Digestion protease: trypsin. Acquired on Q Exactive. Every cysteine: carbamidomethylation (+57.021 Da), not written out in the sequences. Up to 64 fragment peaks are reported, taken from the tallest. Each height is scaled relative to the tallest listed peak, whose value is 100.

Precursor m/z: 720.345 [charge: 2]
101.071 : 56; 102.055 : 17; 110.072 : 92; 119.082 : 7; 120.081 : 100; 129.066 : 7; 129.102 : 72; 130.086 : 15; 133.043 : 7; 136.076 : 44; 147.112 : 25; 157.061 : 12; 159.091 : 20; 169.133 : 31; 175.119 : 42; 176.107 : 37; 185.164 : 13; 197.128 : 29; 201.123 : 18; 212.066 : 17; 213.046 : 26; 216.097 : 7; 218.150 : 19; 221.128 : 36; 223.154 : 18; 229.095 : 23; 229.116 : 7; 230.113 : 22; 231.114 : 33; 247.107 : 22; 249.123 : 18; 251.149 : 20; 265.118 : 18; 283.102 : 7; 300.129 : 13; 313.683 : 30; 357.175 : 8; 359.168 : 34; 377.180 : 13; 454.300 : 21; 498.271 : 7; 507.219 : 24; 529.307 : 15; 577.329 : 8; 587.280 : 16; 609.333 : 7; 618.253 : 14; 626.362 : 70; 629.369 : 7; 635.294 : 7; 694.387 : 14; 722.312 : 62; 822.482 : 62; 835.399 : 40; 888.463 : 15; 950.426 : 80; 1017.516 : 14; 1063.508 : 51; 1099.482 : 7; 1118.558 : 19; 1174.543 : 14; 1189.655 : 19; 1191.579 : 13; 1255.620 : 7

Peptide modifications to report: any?
No modification to report.

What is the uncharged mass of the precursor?
1438.675 Da, the result of (m/z minus 1.00728) times 2.

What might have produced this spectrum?
FTQLDLSQCEAK
How sure: very strong, 99%
Close rivals: -

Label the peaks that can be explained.
147.11 y1
218.15 y2
507.22 y4
722.31 y6
835.40 y7
950.43 y8
1063.51 y9
1191.58 y10
249.12 b2
377.18 b3
129.10 y1-H2O
130.09 y1-NH3
201.12 y2-NH3
618.25 y5-NH3
1174.54 y10-NH3
231.11 b2-H2O
359.17 b3-H2O
587.28 b5-H2O
221.13 a2
357.18 int. QLD
101.07 immonium Q
102.06 immonium E
120.08 immonium F
133.04 immonium C(cam)

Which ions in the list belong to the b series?
b2 and b3.